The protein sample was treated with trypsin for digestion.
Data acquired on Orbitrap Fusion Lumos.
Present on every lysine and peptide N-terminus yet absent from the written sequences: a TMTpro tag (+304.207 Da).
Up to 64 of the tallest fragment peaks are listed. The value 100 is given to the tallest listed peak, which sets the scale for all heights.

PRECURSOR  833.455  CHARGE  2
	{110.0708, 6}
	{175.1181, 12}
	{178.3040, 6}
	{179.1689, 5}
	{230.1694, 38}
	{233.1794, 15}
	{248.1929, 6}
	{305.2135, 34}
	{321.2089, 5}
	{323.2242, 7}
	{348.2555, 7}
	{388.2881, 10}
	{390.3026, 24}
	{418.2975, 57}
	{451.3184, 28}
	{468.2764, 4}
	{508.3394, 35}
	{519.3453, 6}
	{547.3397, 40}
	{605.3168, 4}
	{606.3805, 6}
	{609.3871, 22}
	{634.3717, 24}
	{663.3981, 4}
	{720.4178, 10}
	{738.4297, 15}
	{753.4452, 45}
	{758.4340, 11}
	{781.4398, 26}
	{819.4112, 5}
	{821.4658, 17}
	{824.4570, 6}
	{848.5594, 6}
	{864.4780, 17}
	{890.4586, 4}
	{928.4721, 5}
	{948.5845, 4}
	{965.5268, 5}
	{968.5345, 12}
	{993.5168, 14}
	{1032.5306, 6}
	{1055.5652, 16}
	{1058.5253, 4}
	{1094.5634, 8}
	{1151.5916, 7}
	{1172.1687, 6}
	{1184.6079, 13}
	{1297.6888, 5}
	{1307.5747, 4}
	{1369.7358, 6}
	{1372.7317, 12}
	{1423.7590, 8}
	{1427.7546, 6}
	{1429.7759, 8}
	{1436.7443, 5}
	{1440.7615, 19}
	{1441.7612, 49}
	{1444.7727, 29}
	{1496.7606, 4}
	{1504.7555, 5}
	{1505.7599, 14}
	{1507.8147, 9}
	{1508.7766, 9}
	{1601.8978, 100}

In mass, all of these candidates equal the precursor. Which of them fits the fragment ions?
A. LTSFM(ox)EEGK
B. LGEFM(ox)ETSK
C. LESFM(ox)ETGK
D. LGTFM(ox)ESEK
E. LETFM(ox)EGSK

Option C.

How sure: almost certain, 99%
Matched peaks:
451.3184  y1
508.3394  y2
609.3871  y3
738.4297  y4
1032.5306  y6
418.2975  b1
547.3397  b2
634.3717  b3
781.4398  b4
928.4721  b5
720.4178  y4-H2O
821.4658  y5-CH4SO
968.5345  y6-CH4SO
1055.5652  y7-CH4SO
1184.6079  y8-CH4SO
864.4780  b5-CH4SO
993.5168  b6-CH4SO
1094.5634  b7-CH4SO
1151.5916  b8-CH4SO
390.3026  a1
519.3453  a2
606.3805  a3
753.4452  a4
305.2135  tag ion